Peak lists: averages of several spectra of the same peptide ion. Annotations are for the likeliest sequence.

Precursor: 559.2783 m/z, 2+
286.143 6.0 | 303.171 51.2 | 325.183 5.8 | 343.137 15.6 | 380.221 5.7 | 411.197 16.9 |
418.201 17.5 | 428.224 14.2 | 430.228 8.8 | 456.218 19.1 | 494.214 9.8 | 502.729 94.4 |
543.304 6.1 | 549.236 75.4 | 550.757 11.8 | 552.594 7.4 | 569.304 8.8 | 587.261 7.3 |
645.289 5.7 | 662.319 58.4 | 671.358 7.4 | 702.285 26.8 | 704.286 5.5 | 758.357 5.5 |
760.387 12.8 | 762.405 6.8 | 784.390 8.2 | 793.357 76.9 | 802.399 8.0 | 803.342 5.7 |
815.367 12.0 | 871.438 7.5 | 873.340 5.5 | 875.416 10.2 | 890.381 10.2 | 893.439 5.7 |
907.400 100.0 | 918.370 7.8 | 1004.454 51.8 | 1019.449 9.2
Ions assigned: y7+ = 907.400, y8++ = 502.729, y6+ = 793.357, y4+ = 549.236, y5+ = 662.319, y8+ = 1004.454, y2+ = 303.171, int(PNMIMD) = 702.285, b4+ = 456.218, y3+ = 418.201, int(PNM) = 343.137, a4+ = 428.224, b7+ = 815.367, p-NH3++ = 550.757, y7-NH3+ = 890.381, y8-NH3++ = 494.214, b5+ = 569.304, int(PNMIM) = 587.261, b3+ = 325.183, y5-NH3+ = 645.289
Sequence: IPNMIMDQR
Reliability: secure, 99%
Modified residues: none
Elemental formula: C46H80N14O14S2
Calculated monoisotopic mass: 1116.5420 Da
Intensity explained: 81%
Bonds covered: 7 of 8

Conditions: The specimen is from Zea mays. Precursor fragmentation: CID.